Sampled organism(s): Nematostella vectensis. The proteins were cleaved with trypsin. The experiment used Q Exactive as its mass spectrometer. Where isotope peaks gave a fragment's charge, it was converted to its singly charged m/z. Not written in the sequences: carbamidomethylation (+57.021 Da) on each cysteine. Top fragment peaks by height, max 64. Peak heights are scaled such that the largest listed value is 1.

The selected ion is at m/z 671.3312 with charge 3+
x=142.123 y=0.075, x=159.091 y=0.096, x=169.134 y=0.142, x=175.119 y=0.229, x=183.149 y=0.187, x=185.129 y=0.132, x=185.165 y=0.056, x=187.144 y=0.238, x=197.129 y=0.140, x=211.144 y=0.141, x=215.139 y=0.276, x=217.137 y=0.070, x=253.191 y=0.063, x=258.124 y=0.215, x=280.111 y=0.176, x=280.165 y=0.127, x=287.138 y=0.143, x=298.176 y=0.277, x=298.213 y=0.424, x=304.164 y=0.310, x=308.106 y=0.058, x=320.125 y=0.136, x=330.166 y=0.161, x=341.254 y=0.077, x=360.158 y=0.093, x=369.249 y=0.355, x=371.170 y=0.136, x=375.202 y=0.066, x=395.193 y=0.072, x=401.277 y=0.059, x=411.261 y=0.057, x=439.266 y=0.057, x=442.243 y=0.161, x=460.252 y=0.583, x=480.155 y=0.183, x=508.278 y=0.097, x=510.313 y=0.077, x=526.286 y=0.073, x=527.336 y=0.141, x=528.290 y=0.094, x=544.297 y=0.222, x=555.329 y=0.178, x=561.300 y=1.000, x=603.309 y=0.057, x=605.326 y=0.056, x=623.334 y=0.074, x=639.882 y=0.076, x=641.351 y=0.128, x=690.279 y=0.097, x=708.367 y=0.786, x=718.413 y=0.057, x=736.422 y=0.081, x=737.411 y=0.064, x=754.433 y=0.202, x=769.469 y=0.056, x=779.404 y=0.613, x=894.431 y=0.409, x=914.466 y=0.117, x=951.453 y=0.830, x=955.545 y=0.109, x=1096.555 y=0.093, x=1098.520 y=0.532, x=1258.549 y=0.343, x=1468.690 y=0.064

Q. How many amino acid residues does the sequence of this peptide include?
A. 18 residues long.

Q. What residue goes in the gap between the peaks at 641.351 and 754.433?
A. Measured gap 113.082 versus residue mass 113.084: a match to leucine or isoleucine (L/I).

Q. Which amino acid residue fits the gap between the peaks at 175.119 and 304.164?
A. The gap comes to 129.045. The residue that fits is glutamate (E), residue mass 129.043.

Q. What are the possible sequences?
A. LTTIDPICFGDAFTGVER (confident, 99%)

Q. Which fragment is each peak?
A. 561.300 -> y5; 951.453 -> y9; 708.367 -> y6; 779.404 -> y7; 460.252 -> y4; 1098.520 -> y10; 894.431 -> y8; 1258.549 -> y11; 304.164 -> y2; 298.176 -> b3-H2O; 215.139 -> b2; 187.144 -> a2; 175.119 -> y1; 544.297 -> b5; 754.433 -> b7; 183.149 -> int(PI-CO); 480.155 -> int(CFGD); 280.111 -> int(CF-CO); 330.166 -> int(TID); 442.243 -> y4-H2O; 287.138 -> y2-NH3; 211.144 -> int(PI); 197.129 -> b2-H2O; 320.125 -> int(FGD); 641.351 -> b6; 914.466 -> b8; 736.422 -> b7-H2O; 623.334 -> b6-H2O; 526.286 -> b5-H2O; 1468.690 -> y13; 308.106 -> int(CF); 411.261 -> b4-H2O

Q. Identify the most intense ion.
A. m/z: 561.300 | Ion: y5 | Description: the last 5 residues (TGVER), charge 1+

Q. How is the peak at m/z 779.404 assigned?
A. It is y7 at m/z 779.404: the last 7 residues (AFTGVER), charge 1+.

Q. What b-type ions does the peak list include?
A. b2, b5, b6, b7 and b8.

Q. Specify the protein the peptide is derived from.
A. Vitellogenin (NEMVEDRAFT_v1g205229, A7S177), residues 1061 to 1078.